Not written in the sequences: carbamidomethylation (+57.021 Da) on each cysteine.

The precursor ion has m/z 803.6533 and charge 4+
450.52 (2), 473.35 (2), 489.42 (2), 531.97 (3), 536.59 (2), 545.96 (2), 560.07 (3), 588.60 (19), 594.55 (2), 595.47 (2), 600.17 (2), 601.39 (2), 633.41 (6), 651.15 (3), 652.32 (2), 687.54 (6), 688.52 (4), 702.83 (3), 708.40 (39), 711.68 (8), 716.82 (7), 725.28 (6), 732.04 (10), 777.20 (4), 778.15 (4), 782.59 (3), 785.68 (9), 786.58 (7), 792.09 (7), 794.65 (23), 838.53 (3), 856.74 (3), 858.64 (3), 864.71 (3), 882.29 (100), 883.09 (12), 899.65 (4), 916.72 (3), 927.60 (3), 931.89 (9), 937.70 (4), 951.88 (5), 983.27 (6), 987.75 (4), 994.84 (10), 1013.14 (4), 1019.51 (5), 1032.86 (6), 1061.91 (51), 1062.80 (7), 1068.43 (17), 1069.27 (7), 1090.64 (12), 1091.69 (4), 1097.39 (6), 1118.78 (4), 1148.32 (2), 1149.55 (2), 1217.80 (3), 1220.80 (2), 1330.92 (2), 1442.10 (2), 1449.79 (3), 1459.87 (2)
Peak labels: 882.29 = y16++ | 1061.91 = y19++ | 708.40 = y19+++ | 588.60 = y16+++ | 1090.64 = b9 | 732.04 = y20+++ | 931.89 = y17++ | 1019.51 = b8 | 1013.14 = y18++ | 899.65 = y8 | 1091.69 = b9 isotope | 1449.79 = b12
Suggested sequence: YKTMQGFYAPYVPGWDTHGLPIEQALTK
Probability: 90%
Not ruled out: nothing close
Mods: none; Monoisotopic mass: 3210.5848 Da; Mass error: -0.2 ppm; Bond coverage: 6 of 27; Protein match: Isoleucine--tRNA ligase (ileS, A6QG93); Protein positions: 80-107; Observed mass: 3210.584 Da; Order not fixed by the main ion series: Y1-Y8, P13-L20, P21-K28

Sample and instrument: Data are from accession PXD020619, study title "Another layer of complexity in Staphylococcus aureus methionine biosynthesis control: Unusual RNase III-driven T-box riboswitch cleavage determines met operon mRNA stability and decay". Derived from Staphylococcus aureus subsp. aureus str. Newman. Sample details: strain: Newman; material: cells; medium: chemically defined medium without methionine; treatment: methionine addition after methionine deprivation; dose: 10 mM methionine. The digesting enzyme was trypsin. MS2 resolution: low (0.5 m/z tolerance).